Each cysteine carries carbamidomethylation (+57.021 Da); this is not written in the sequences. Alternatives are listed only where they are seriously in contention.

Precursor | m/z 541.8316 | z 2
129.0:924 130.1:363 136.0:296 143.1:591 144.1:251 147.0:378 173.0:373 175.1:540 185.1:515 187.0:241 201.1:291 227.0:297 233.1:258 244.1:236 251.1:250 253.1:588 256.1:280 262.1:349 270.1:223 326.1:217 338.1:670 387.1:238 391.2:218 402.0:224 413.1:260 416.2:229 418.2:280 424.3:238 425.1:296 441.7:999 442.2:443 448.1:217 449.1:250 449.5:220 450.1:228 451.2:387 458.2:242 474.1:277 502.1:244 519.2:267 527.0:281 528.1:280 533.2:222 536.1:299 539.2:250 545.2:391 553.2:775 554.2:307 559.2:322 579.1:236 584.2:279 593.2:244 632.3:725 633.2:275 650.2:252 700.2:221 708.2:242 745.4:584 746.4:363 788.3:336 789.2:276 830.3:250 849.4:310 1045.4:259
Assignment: SLHLLTLSAK
Estimated probability: 0.99
Chemical formula: C49H87N13O14
Calculated mass: 1081.6495 Da
Share of listed intensity explained: 30%
Bonds covered: 6 of 9
Species: Trichodesmium erythraeum
Order not fixed by the main ion series: S1-L2, L7-A9
Assignments:
y8++: 441.7
y1-H2O+: 129.0
y6+: 632.3
b3+: 338.1
y7+: 745.4
b4+: 451.2
y1+: 147.0
a2+: 173.0
y7+ isotope: 746.4
b2+: 201.1
y4+: 418.2
y6+ isotope: 633.2
y5+: 519.2

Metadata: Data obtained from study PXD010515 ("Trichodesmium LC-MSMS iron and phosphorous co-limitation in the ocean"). Species: Trichodesmium erythraeum IMS101. The sample: strain: IMS101. Protein cleavage by trypsin. Spectra were acquired on Orbitrap Fusion. Fragment masses are of low resolution, good to about 0.5 m/z.